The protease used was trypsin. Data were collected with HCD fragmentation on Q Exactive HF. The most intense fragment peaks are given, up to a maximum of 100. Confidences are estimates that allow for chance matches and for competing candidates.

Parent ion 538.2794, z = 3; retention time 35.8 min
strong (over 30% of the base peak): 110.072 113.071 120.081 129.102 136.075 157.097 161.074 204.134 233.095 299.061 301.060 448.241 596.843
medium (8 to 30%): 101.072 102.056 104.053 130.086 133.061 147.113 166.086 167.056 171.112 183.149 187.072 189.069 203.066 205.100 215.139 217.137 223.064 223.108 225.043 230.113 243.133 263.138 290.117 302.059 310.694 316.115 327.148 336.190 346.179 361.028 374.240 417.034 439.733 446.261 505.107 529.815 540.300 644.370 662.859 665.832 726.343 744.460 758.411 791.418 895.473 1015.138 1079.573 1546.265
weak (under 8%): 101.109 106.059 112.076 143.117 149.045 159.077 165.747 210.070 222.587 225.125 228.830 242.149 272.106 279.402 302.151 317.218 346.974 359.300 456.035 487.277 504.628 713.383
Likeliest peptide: GMTMIALHNGGGVGIGK (confidence 0.99)
Modifications: none; Formula: C68H117N21O20S2; Calculated mass: 1611.8225 Da; Precursor error: -3.8 ppm; Matched intensity: 33%; Bond coverage: 11 of 16; Observed mass: 1611.816 Da; Residues whose order the peaks leave open: G1-M2, A6-L7, G10-V13
Explained peaks: 161.074 a2, 204.134 y2, 110.072 imm(H), 129.102 y1-H2O, 596.843 y13(2+), 448.241 y10(2+), 189.069 b2, 147.113 y1, 758.411 y9, 895.473 y10, 104.053 imm(M), 290.117 b3, 540.300 y12(2+), 374.240 y4, 130.086 y1-NH3, 644.370 y8, 346.179 internal TMI, 272.106 b3-H2O, 317.218 y3, 101.109 imm(K)